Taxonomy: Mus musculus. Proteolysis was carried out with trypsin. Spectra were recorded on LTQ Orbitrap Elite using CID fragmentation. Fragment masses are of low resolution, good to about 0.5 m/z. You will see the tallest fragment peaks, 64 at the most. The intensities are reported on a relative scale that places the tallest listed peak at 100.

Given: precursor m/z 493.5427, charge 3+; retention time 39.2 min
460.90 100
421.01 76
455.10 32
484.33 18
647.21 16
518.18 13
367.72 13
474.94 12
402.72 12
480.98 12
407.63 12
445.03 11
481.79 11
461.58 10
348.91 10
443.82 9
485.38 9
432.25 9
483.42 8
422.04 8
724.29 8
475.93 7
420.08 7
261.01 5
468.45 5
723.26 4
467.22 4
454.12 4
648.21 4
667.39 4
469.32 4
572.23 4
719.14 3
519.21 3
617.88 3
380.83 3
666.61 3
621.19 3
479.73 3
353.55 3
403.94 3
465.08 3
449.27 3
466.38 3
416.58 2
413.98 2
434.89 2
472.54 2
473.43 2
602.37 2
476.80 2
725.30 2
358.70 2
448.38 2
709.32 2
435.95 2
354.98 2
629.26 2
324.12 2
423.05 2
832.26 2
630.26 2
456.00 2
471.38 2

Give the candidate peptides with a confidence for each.
- IGHDS(+79.97)ELENQEK: 0.99

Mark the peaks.
367.72 = b7-H3PO4²⁺ | 380.83 = y6²⁺ | 407.63 = b7-H2O²⁺ | 432.25 = b8-H3PO4²⁺ | 460.90 = precursor-H3PO4³⁺ | 479.73 = y8-H3PO4²⁺ | 518.18 = y4 | 519.21 = y4 iso1 | 572.23 = b5-H2O | 602.37 = b10²⁺ | 617.88 = b11-H3PO4²⁺ | 621.19 = b6-H3PO4 | 647.21 = y5 | 648.21 = y5 iso1 | 719.14 = b6 | 832.26 = b7